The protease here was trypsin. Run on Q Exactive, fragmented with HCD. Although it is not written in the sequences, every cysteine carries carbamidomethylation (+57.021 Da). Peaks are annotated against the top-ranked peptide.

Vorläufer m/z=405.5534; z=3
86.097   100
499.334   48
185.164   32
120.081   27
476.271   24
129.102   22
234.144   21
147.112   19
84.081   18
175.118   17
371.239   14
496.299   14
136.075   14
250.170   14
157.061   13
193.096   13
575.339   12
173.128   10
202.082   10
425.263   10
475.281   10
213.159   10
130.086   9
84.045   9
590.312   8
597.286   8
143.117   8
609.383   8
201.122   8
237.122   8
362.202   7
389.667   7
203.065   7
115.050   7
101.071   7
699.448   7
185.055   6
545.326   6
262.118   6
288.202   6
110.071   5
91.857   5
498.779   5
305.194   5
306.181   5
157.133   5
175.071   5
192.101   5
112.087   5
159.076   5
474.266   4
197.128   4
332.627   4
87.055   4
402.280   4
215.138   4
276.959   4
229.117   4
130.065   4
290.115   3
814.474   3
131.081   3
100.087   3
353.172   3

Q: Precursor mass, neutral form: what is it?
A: Taking the proton mass 1.00728 off the m/z and then multiplying by 3 gives 1213.638 Da.

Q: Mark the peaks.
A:
m/z 147.112: y1 +K
m/z 402.280: y3 +VR
m/z 499.334: y4 +P
m/z 250.170: y4^2
m/z 699.448: y6 +SL
m/z 814.474: y7 +D
m/z 202.082: b2 +SN
m/z 129.102: y1-H2O
m/z 130.086: y1-NH3
m/z 498.779: y9-NH3^2
m/z 185.055: b2-NH3
m/z 84.045: imm(Q-NH3)
m/z 84.081: imm(K-NH3)
m/z 86.097: imm(L/I)
m/z 87.055: imm(N)
m/z 101.071: imm(Q)
m/z 112.087: imm(R-NH3)

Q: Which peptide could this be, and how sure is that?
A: SNQADSLPVRK
Estimated confidence: 99%
Other candidates: none close

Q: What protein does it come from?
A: Acireductone dioxygenase (ADI1, Q03677), residues 160 to 170.